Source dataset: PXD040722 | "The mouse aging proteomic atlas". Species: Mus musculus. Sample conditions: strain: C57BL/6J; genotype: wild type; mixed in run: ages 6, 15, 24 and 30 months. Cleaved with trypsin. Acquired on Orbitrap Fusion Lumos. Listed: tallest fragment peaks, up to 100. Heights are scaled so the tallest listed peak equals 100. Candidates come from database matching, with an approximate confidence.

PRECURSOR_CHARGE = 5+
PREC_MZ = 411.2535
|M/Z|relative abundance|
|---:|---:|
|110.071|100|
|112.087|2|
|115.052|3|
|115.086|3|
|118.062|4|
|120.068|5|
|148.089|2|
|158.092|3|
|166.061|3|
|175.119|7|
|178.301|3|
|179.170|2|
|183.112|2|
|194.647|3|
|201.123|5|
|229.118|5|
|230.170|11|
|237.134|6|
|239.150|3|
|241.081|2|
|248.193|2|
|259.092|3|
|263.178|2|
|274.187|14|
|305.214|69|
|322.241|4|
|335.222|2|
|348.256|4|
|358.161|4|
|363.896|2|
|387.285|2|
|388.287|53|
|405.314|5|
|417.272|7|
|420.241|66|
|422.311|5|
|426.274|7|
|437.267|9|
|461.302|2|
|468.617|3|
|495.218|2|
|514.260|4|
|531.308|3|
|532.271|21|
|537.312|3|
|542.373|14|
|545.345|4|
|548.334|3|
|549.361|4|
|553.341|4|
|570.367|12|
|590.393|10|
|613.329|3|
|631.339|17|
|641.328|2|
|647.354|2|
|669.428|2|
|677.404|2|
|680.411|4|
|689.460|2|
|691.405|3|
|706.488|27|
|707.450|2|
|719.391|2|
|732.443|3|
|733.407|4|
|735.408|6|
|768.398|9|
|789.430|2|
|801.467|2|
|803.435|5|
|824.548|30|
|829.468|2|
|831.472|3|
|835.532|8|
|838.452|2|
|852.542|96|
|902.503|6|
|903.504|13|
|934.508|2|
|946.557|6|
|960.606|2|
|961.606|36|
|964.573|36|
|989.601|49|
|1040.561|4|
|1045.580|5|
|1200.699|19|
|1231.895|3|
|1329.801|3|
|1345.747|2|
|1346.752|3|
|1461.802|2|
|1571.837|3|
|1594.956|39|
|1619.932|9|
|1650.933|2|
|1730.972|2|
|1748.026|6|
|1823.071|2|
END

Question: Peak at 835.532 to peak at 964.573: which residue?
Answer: Measured gap 129.041 versus residue mass 129.043: a match to glutamate (E).

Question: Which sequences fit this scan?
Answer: (+304.21)-DK(+304.21)HVEEVRK(+304.21) (99%)

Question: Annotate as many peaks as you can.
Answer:
110.071 → Imm-H
112.087 → Imm-R-NH3
201.123 → int. VE-CO
229.118 → int. VE
237.134 → int. HV
241.081 → int. EE-H2O
259.092 → int. EE
305.214 → intact tag
358.161 → int. VEE
420.241 → b1
495.218 → int. HVEE
514.260 → int. EEVR
542.373 → int. K(+304.21)H-CO
570.367 → int. K(+304.21)H
590.393 → y2-NH3
689.460 → y3-NH3
706.488 → y3
801.467 → b8^2
824.548 → a2
835.532 → y4
852.542 → b2
946.557 → y5-H2O
961.606 → a3
964.573 → y5
989.601 → b3
1200.699 → y7
1346.752 → b6

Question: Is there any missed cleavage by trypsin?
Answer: 2, C-terminal to K2 and R8.